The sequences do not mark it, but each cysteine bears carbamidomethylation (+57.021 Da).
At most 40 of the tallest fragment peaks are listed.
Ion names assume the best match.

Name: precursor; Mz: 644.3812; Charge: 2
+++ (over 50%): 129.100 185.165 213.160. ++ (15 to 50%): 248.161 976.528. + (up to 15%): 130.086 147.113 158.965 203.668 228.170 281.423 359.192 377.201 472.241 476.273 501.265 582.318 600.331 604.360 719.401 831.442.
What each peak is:
130.086: y1-NH3
147.113: y1
185.165: a2
213.160: b2
228.170: int(VK)
248.161: y2
359.192: y3-H2O
377.201: y3
472.241: int(VKED)
476.273: y4
501.265: int(KEDK)
604.360: y5
719.401: y6
976.528: y8
Best match: VLVKEDKVETK (confidence 99%)
Modifications: none | Molecular formula: C57H102N14O19 | Intensity explained: 69% | Bonds covered: 8 of 10 | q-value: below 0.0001 | Protein: Co-chaperonin GroES (groS, A0A0B7H2J8) | Position in protein: 10-20

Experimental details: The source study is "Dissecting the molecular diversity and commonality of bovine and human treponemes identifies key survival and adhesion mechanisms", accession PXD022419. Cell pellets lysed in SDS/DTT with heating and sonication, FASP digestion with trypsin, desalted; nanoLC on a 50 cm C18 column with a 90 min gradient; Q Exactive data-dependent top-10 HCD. Conditions of this sample: material: cell pellet. Enzyme: trypsin. MS used: Q Exactive.